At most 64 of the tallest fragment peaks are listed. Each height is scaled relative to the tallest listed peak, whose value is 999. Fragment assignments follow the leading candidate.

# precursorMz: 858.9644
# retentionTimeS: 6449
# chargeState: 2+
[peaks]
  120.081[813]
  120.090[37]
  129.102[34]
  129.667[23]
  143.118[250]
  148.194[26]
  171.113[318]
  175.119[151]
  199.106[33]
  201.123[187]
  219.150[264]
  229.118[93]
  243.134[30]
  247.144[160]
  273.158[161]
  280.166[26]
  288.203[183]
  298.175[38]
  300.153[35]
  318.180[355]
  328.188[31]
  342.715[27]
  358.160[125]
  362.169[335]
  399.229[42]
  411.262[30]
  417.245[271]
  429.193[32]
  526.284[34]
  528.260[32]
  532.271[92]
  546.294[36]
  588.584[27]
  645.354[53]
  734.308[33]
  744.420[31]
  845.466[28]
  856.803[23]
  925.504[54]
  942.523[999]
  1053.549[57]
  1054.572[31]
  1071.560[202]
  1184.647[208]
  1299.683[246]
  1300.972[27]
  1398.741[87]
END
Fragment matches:
- y1, 175.119
- y2, 288.203
- y6, 744.420
- y7, 845.466
- y8, 942.523
- y12, 1398.741
- b2, 171.113
- b3, 318.180
- b4, 417.245
- b5, 532.271
- b6, 645.354
- b10, 1071.560
- b11, 1184.647
- b12, 1299.683
- y3-H2O, 399.229
- y8-NH3, 925.504
- b10-H2O, 1053.549
- a2, 143.118
- int PT, 199.106
- int TV, 201.123
- int VF-CO, 219.150
- int DL, 229.118
- int LE, 243.134
- int VF, 247.144
- int PTV-H2O, 280.166
- int PTV, 298.175
- int VDL, 328.188
- int DLE, 358.160
- int FVD, 362.169
- int PTVID, 526.284
- immonium F, 120.081
ID: AVFVDLEPTVIDEIR via the M+1 peak - 90% / GLFVEATPQQDISRR - 5%
The fragments do not clearly separate these candidates.
Molecular formula: C78H126N18O25; Cleavages seen: 13 of 14; Neutral mass: 1715.914 Da (M+1 peak); Residues the ladder does not order: A1-V2

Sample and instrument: Origin (species): Felis catus. Conditions of this sample: material: brain tissue; health: healthy. Cleavage enzyme: trypsin. Run on Q Exactive HF, fragmented with HCD.